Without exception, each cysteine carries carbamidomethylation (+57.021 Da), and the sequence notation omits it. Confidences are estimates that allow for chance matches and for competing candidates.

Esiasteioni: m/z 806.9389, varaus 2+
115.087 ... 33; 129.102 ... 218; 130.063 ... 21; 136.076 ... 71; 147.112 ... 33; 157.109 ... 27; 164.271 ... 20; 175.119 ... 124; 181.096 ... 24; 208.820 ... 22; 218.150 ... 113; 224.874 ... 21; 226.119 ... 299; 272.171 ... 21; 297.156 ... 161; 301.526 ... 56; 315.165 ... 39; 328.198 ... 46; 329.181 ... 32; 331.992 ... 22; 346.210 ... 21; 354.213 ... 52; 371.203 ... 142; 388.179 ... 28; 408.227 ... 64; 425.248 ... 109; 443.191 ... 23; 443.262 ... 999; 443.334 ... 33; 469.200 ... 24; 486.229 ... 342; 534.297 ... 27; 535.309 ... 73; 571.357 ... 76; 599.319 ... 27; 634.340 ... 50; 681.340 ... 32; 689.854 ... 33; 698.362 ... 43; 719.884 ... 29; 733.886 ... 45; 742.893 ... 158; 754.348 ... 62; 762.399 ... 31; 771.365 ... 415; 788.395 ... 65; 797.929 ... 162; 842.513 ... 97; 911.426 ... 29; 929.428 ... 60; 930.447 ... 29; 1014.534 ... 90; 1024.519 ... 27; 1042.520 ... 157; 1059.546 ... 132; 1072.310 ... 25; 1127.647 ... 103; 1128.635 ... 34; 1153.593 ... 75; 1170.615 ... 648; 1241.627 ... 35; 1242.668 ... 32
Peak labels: {"y1 +K": 147.112, "y2 +A": 218.150, "y3 +Q": 346.210, "y4 +P": 443.262, "y5 +K": 571.357, "y8 +GTL": 842.513, "y11 +IGD": 1127.647, "y12 +D": 1242.668, "b3 +RVD": 371.203, "b4 +D": 486.229, "b5 +I": 599.319, "b7 +GD": 771.365, "b9 +GT": 929.428, "b10 +L": 1042.520, "b11 +K": 1170.615, "b12^2 +P": 634.340, "b13^2 +Q": 698.362, "b14^2 +A": 733.886, "y1-H2O": 129.102, "y3-H2O": 328.198, "y3-NH3": 329.181, "y14-H2O^2": 719.884, "b4-NH3": 469.200, "b7-NH3": 754.348, "b9-H2O": 911.426, "b10-H2O": 1024.519, "b11-NH3": 1153.593, "b13-NH3^2": 689.854, "prec-H2O^2": 797.929, "int. PQ": 226.119, "int. PQA": 297.156, "int. KPQ": 354.213}
Leading candidate: RVDDIGDGTLKPQAK (high)
Modifications: none; Theoretical neutral mass: 1611.8580 Da; Precursor error: +3.2 ppm; Protein match: Presqualene diphosphate synthase HpnD (hpnD, A0ABY6IFH0); Measured neutral mass: 1611.863 Da; Order taken from the database: R1-D3, G6-D7, G8-T9

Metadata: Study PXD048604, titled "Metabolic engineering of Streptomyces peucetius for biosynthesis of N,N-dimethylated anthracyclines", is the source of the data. The sample was obtained from Streptomyces peucetius subsp. caesius. Digestion of the proteins employed trypsin. Instrument: Q Exactive HF; fragmentation: HCD.